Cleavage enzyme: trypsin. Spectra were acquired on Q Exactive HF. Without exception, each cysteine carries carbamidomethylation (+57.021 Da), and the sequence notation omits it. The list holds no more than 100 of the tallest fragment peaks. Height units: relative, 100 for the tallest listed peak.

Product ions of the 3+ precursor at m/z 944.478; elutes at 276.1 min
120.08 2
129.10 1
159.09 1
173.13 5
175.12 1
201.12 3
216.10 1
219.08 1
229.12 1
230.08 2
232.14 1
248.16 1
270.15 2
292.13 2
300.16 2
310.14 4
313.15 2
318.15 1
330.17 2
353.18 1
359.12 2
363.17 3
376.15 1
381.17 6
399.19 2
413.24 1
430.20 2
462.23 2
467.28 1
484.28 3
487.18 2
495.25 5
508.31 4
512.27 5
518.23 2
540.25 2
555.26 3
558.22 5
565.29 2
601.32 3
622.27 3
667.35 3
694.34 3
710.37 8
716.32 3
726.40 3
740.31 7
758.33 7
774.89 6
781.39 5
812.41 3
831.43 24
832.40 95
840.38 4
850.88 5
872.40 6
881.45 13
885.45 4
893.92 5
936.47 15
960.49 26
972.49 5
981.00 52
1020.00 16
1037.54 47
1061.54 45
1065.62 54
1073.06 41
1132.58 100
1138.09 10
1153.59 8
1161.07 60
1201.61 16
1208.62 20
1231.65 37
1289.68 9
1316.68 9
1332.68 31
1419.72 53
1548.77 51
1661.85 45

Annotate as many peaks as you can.
175.12 = y1, 232.14 = y2, 462.23 = y4, 622.27 = y5, 832.40 = y7, 960.49 = y8, 1061.54 = y9, 1132.58 = y10, 1231.65 = y11, 1332.68 = y12, 1419.72 = y13, 710.37 = y13(2+), 1548.77 = y14, 774.89 = y14(2+), 1661.85 = y15, 831.43 = y15(2+), 981.00 = y18(2+), 1037.54 = y19(2+), 1073.06 = y20(2+), 1201.61 = y22(2+), 201.12 = b2, 430.20 = b4, 758.33 = b7, 936.47 = y17-H2O(2+), 972.49 = y18-NH3(2+), 740.31 = b7-H2O, 173.13 = a2, 229.12 = EV internal, 230.08 = ND internal, 300.16 = AEV internal, 330.17 = LES internal, 359.12 = NDE internal, 487.18 = NDEQ internal

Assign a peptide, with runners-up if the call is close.
1. SLNDEQALAEVLESTVATKPLCTEGR, 99%

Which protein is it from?
CCT-theta (BN1205_035610, A0A125YSE3, Toxoplasma gondii), residues 150 to 175.

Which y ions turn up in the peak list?
y1, y2, y4, y5, y7, y8, y9, y10, y11, y12, y13, y14, y15, y18, y19, y20 and y22.